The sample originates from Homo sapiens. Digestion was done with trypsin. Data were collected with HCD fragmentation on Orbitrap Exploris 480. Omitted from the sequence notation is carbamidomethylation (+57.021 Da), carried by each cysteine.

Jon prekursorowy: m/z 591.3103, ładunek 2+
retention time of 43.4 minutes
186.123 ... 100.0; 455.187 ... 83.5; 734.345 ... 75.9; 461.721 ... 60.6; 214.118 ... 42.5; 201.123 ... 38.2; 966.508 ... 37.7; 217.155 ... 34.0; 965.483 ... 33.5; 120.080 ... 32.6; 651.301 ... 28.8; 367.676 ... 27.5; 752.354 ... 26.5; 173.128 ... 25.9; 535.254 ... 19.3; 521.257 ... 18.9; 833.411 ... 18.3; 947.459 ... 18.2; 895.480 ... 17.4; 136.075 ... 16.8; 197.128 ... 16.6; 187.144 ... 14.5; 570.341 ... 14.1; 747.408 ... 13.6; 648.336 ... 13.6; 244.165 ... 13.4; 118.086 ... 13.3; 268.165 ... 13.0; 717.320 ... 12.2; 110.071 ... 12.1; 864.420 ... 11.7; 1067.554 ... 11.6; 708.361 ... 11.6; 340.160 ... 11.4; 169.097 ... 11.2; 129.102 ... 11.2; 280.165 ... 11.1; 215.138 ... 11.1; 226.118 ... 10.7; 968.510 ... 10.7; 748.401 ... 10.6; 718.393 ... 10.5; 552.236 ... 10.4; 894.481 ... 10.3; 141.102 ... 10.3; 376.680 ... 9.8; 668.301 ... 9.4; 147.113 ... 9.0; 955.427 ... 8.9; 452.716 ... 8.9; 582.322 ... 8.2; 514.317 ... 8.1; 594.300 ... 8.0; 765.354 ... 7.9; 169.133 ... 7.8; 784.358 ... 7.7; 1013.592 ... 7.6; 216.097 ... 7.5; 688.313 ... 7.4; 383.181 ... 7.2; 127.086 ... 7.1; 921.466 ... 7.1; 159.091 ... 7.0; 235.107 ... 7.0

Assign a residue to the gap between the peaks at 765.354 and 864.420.
The gap amounts to 99.066; the matching residue is valine (V) at residue mass 99.068.

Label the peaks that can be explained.
y1 = 118.09, y2 = 217.16, y5 = 514.32, y9 = 968.51, y10 = 1067.55, b2 = 214.12, b6 = 668.30, b7 = 765.35, b8 = 864.42, b9 = 965.48, b5-H2O = 535.25, b9-H2O = 947.46, a2 = 186.12, internal PQN = 340.16, internal PQND = 455.19

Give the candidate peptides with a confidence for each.
1) NVPQNDPVTVV: 99%

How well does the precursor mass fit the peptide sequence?
The calculated m/z equals 591.3117; accordingly, the error equals -2.3 ppm.

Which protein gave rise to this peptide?
Myeloid cell nuclear differentiation antigen (MNDA, P41218), residues 205 to 215.

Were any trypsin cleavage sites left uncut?
No site was missed.

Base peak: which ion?
The m/z 186.123 peak is a2, meaning the first 2 residues (NV), charge 1+, minus CO.